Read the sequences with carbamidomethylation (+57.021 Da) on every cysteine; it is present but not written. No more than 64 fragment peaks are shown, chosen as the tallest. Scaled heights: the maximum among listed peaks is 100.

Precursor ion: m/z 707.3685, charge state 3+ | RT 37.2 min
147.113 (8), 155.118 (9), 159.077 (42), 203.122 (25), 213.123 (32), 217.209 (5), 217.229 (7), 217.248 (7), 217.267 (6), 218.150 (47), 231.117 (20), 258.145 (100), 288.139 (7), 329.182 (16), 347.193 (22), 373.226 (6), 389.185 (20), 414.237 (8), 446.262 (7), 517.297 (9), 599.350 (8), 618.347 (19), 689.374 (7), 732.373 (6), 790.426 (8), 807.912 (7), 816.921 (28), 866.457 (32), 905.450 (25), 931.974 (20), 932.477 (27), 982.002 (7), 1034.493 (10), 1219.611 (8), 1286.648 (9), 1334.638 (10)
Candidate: SAVMVGLKDGKEDTATAVEAK
Assignment confidence: almost certain, 99%
Modified residues: none; Molecular formula: C89H154N24O33S; Calculated mass: 2119.0831 Da; Precursor error: +0.3 ppm; Matched intensity: 84%; Bond coverage: 16 of 20; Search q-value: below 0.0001; Protein match: ABC transporter substrate-binding protein (IGS65_000420, A0AAX1K2I9); Residues: 370-390; Taxon: Streptococcus mutans; Residues whose order the peaks leave open: S1-A2, G6-K8, G10-K11
Labelled peaks:
147.113 8 y1
155.118 9 ?
159.077 42 b2
203.122 25 int. VM-CO
213.123 32 ?
217.209 5 ?
217.229 7 ?
217.248 7 ?
217.267 6 ?
218.150 47 y2
231.117 20 int. VM
258.145 100 b3
288.139 7 int. MVG
329.182 16 y3-H2O
347.193 22 y3
373.226 6 ?
389.185 20 b4
414.237 8 int. GLKD
446.262 7 y4
517.297 9 y5
599.350 8 ?
618.347 19 y6
689.374 7 y7
732.373 6 ?
790.426 8 y8
807.912 7 y16-H2O²⁺
816.921 28 y16²⁺
866.457 32 y17²⁺
905.450 25 y9
931.974 20 y18²⁺
932.477 27 y18²⁺ isotope
982.002 7 ?
1034.493 10 y10
1219.611 8 y12
1286.648 9 ?
1334.638 10 y13

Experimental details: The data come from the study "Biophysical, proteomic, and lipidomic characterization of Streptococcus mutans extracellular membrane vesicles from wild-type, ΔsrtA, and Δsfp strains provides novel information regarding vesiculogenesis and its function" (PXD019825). Derived from Streptococcus mutans serotype C. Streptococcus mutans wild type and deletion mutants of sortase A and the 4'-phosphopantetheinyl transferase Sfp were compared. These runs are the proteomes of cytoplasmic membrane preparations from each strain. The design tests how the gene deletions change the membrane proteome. Recorded for this sample: material: cytoplasmic membrane; medium: Terleckyj defined medium; genotype: sfp deletion. Protease: trypsin. Instrument of acquisition: Q Exactive HF.